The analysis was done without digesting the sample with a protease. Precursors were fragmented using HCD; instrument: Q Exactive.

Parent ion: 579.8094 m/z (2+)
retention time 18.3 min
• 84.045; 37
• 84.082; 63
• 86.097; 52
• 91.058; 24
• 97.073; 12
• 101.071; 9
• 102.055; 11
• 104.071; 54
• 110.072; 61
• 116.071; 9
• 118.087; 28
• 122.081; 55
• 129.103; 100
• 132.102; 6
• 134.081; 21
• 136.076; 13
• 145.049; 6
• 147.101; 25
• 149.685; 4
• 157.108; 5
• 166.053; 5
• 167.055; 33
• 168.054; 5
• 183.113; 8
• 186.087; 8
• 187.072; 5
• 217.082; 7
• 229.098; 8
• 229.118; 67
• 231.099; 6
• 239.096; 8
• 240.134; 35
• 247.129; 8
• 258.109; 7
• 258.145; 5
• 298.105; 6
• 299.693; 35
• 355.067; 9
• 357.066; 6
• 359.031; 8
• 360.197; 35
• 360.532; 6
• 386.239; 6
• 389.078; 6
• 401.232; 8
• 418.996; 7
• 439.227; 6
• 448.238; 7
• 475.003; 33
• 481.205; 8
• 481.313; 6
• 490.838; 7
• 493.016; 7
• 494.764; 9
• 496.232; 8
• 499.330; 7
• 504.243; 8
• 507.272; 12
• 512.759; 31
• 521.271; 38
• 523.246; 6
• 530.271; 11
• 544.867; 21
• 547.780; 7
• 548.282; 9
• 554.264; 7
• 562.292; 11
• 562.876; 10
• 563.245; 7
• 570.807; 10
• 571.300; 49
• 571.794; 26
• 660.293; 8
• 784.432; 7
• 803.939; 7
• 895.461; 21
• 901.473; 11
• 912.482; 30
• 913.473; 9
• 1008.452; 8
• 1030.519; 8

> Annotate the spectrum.
- 229.118: y(2)-H2O
- 84.082: imm K-NH3
- 86.097: imm L/I
- 571.300: precursor-NH3^2
- 521.271: b(9)^2
- 84.045: imm E-H2O
- 240.134: b(2)-H2O
- 512.759: b(9)-NH3^2
- 912.482: b(8)
- 118.087: y(1)
- 895.461: b(8)-NH3
- 102.055: imm E
- 901.473: y(8)
- 570.807: precursor-H2O^2
- 101.071: imm Q
- 247.129: y(2)
- 1030.519: y(9)
- 660.293: y(6)
- 784.432: b(7)
- 448.238: b(8)-NH3^2
- 499.330: b(4)
- 386.239: b(3)
- 481.313: b(4)-H2O
- 258.145: b(2)

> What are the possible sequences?
KEKINNGQEV
Certainty: 0.99

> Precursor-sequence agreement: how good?
Computed m/z 579.8093, giving +0.2 ppm error.